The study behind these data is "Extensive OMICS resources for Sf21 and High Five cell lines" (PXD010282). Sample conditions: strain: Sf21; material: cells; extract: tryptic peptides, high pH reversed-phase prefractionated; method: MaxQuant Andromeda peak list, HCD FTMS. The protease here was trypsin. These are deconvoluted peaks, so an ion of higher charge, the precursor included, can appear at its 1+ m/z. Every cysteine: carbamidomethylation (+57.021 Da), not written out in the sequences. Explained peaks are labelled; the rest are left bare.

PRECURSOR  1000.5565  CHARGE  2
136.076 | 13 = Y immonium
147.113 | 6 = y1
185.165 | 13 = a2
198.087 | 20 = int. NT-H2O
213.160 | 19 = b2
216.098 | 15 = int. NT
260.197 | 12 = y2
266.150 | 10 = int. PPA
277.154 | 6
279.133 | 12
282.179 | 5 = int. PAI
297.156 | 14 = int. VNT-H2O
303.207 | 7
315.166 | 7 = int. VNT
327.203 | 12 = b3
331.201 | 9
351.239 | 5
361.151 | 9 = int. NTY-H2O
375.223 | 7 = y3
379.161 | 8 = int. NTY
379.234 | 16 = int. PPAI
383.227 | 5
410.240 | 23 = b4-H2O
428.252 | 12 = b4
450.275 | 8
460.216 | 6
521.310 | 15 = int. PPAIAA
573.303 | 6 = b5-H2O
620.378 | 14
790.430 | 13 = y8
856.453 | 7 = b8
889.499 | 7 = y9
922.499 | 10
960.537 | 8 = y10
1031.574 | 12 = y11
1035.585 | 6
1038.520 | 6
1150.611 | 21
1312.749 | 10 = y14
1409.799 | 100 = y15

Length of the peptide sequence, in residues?
Peptide length = 20 residues.

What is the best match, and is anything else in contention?
IVNTYPPAIAAVSSGAIDLK
Confidence in the match: 0.99

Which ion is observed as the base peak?
m/z 1409.799 = y15; the last 15 residues (PPAIAAVSSGAIDLK), charge 1+.

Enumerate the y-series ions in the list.
y1, y2, y3, y8, y9, y10, y11, y14 and y15.

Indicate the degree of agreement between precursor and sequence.
The error is -0.3 ppm, given a calculated m/z of 1000.5568.